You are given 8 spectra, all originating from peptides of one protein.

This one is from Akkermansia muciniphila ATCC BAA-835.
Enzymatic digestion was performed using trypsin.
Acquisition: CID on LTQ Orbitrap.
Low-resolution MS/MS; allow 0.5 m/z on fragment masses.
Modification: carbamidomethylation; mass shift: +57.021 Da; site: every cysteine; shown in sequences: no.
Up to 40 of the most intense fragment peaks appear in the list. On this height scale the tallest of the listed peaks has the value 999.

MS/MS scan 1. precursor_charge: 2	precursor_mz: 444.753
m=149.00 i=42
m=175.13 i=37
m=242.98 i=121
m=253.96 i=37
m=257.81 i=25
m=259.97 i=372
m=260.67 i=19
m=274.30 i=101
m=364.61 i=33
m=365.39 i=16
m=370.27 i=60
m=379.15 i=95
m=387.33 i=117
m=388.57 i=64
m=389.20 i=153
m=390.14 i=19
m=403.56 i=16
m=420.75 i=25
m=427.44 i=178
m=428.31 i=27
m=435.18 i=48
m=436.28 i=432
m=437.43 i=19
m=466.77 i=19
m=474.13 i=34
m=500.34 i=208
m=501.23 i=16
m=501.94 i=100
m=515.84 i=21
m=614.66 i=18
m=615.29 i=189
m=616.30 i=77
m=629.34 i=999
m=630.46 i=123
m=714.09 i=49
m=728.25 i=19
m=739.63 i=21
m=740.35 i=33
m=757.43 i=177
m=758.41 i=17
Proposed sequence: MQEIIVR (99%)
Marked peaks:
- 175.13: y(1)
- 242.98: b(2)-NH3
- 259.97: b(2)
- 274.30: y(2)
- 379.15: y(6)++
- 387.33: y(3)
- 389.20: b(3)
- 390.14: b(3) M+1
- 474.13: a(4)
- 500.34: y(4)
- 501.23: y(4) M+1
- 615.29: b(5)
- 616.30: b(5) M+1
- 629.34: y(5)
- 630.46: y(5) M+1
- 740.35: y(6)-NH3
- 757.43: y(6)
- 758.41: y(6) M+1

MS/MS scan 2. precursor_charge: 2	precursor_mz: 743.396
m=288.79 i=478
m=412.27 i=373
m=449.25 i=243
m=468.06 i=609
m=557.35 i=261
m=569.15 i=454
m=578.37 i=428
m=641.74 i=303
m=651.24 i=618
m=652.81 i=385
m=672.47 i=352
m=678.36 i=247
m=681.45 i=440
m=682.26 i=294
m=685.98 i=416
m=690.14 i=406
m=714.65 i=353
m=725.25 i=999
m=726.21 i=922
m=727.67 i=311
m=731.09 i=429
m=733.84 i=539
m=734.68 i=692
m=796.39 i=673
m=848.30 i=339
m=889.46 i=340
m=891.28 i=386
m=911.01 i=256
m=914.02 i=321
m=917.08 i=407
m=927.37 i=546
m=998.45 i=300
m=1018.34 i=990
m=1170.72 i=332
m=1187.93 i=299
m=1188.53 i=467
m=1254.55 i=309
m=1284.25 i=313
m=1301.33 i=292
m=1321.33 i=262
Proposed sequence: ALINFMNITGTYK (99%)
Marked peaks:
- 412.27: b(4)
- 468.06: y(4)
- 569.15: y(5)
- 651.24: y(11)++
- 690.14: b(6)
- 734.68: precursor-H2O++
- 796.39: y(7)
- 927.37: y(8)
- 1018.34: b(9)
- 1188.53: y(10)
- 1301.33: y(11)
- 1321.33: b(12)-H2O

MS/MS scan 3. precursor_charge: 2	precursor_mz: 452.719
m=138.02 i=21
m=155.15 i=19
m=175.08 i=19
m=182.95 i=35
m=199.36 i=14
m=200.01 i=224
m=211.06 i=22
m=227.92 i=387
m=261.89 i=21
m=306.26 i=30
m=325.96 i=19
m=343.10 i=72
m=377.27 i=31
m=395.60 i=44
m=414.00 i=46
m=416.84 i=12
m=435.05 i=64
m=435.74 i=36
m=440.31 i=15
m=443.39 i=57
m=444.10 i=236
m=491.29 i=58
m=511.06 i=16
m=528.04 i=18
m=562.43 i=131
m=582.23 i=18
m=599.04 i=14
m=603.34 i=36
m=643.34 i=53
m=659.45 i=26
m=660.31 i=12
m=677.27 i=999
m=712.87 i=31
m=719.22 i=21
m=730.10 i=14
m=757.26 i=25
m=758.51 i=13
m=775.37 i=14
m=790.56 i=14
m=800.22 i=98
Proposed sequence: NLDANAMR (99%)
Marked peaks:
- 200.01: a(2)
- 211.06: b(2)-NH3
- 227.92: b(2)
- 306.26: y(2)
- 343.10: b(3)
- 377.27: y(3)
- 491.29: y(4)
- 562.43: y(5)
- 659.45: y(6)-H2O
- 677.27: y(6)

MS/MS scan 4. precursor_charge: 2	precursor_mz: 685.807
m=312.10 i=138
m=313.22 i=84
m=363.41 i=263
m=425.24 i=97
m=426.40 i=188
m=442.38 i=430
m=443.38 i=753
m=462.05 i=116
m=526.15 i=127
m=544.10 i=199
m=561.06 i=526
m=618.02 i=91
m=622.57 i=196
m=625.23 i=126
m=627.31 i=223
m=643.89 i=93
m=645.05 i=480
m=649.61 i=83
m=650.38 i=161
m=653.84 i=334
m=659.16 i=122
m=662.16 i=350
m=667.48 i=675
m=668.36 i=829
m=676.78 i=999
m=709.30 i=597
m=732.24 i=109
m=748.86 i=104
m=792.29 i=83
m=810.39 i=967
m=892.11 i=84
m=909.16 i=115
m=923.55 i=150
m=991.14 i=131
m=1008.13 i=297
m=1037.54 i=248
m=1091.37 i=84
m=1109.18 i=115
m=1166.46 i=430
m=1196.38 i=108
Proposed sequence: GM(+15.99)ENLTSCVTSR (99%)
Marked peaks:
- 363.41: y(3)
- 462.05: y(4) or y(8)++
- 544.10: b(5)-NH3
- 561.06: b(5)
- 662.16: b(6)
- 676.78: precursor-H2O++
- 709.30: y(6)
- 732.24: b(7)-NH3
- 792.29: y(7)-H2O
- 810.39: y(7)
- 909.16: b(8)
- 923.55: y(8)
- 1037.54: y(9)
- 1091.37: b(10)-H2O
- 1166.46: y(10)
- 1196.38: b(11)

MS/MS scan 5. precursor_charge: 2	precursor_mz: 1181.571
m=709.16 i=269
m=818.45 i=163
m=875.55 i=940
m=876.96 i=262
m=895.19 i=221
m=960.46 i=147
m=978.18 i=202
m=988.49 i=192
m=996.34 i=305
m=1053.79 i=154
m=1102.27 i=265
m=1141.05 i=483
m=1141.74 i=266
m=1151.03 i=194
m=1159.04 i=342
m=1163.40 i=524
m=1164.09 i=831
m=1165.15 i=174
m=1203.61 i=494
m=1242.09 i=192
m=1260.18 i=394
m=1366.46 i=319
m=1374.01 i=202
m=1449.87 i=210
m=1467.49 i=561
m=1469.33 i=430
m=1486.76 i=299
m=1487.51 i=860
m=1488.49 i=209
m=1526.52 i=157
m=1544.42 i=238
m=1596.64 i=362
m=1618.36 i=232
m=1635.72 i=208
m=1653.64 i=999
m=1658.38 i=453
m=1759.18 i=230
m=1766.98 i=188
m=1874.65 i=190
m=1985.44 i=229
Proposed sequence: TAM(+15.99)YLLGETYTNLGNTDEAIR (99%)
Marked peaks:
- 709.16: b(6)
- 818.45: y(7) or y(15)-H2O++
- 895.19: b(8)
- 978.18: b(9)-H2O
- 988.49: y(9)
- 996.34: b(9)
- 1102.27: y(10)
- 1203.61: y(11)
- 1260.18: b(11)
- 1366.46: y(12)
- 1467.49: y(13)
- 1487.51: b(13)
- 1488.49: b(13) M+1
- 1526.52: b(14)-H2O
- 1544.42: b(14)
- 1596.64: y(14)
- 1635.72: y(15)-H2O
- 1653.64: y(15)
- 1658.38: b(15)
- 1874.65: b(17)

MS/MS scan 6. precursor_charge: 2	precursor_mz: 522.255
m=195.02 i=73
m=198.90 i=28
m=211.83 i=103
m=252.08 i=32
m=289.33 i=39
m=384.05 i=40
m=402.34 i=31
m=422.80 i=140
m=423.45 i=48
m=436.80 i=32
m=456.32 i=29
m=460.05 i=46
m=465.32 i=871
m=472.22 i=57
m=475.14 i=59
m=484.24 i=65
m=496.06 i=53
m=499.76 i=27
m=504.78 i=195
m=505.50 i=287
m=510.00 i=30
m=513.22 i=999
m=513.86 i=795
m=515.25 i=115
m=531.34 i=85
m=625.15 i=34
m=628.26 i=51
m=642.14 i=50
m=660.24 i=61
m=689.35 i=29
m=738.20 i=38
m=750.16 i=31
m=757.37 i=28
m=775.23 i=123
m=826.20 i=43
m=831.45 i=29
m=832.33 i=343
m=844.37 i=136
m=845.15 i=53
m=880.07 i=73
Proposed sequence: NPGDEELAAK (99%)
Marked peaks:
- 195.02: b(2)-NH3
- 211.83: b(2)
- 252.08: b(3)-NH3
- 384.05: b(4)
- 402.34: y(4)
- 465.32: y(9)++
- 496.06: b(5)-NH3
- 513.22: precursor-H2O++
- 531.34: y(5)
- 625.15: b(6)-NH3
- 642.14: b(6)
- 660.24: y(6)
- 738.20: b(7)-NH3
- 757.37: y(7)-H2O
- 775.23: y(7)
- 826.20: b(8)
- 832.33: y(8)

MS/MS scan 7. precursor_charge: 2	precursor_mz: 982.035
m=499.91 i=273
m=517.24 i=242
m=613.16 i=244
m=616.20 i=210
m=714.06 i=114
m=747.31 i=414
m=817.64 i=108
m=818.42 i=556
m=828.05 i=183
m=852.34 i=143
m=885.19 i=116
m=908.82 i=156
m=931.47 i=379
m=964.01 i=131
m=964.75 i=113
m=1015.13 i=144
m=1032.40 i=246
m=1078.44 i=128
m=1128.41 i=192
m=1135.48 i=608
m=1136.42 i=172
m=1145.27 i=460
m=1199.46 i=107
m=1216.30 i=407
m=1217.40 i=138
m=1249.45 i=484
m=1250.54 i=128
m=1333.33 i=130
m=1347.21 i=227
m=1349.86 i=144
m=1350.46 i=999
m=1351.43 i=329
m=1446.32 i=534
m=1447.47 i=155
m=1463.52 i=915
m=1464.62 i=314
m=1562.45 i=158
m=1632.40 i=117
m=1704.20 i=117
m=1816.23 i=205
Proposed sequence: ITDAVITNGFLAMVDAAIK (99%)
Marked peaks:
- 499.91: b(5)
- 517.24: y(5)
- 613.16: b(6)
- 616.20: y(6)
- 714.06: b(7)
- 747.31: y(7)
- 817.64: y(16)++
- 818.42: y(8)
- 828.05: b(8)
- 885.19: b(9)
- 931.47: y(9)
- 1032.40: b(10)
- 1078.44: y(10)
- 1128.41: b(11)-NH3
- 1135.48: y(11)
- 1136.42: y(11) M+1
- 1145.27: b(11)
- 1199.46: b(12)-NH3
- 1216.30: b(12)
- 1217.40: b(12) M+1
- 1249.45: y(12)
- 1250.54: y(12) M+1
- 1333.33: y(13)-NH3
- 1350.46: y(13)
- 1351.43: y(13) M+1
- 1446.32: b(14)
- 1447.47: b(14) M+1
- 1463.52: y(14)
- 1464.62: y(14) M+1
- 1562.45: y(15)
- 1632.40: b(16)

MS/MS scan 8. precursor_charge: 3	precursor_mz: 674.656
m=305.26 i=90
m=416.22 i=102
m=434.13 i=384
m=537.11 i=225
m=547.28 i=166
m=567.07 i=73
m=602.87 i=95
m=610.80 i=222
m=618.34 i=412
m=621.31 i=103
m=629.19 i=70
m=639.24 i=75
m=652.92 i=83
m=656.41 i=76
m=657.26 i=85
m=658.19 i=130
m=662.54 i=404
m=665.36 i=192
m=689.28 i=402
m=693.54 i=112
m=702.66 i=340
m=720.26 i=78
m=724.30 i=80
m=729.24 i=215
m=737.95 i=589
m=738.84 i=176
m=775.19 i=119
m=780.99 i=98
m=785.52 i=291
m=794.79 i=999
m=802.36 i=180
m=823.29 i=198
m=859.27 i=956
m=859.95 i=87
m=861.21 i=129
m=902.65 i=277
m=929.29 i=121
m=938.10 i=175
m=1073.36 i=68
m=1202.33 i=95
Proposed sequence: EHEQEAEGYFLAALESAK (99%)
Marked peaks:
- 416.22: y(4)-H2O
- 434.13: y(4)
- 537.11: b(9)++
- 547.28: y(5)
- 610.80: b(10)++
- 618.34: y(6)
- 658.19: b(11)-H2O++
- 689.28: y(7)
- 702.66: b(12)++
- 724.30: b(6)
- 729.24: b(13)-H2O++
- 737.95: b(13)++
- 794.79: b(14)++
- 802.36: y(8)
- 859.27: b(15)++
- 902.65: b(16)++
- 929.29: b(17)-H2O++
- 938.10: y(17)-H2O++ or b(17)++
- 1073.36: b(9)

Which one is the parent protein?
Tetratricopeptide TPR_2 repeat protein (Amuc_0544, B2UP12).

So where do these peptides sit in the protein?
GMENLTSCVTSR (178-189), ITDAVITNGFLAMVDAAIK (195-213), TAMYLLGETYTNLGNTDEAIR (497-517), NPGDEELAAK (550-559), EHEQEAEGYFLAALESAK (590-607), MQEIIVR (694-700), NLDANAMR (734-741), ALINFMNITGTYK (963-975).

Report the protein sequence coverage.
They cover 10% of the protein, 108 of its 1077 residues.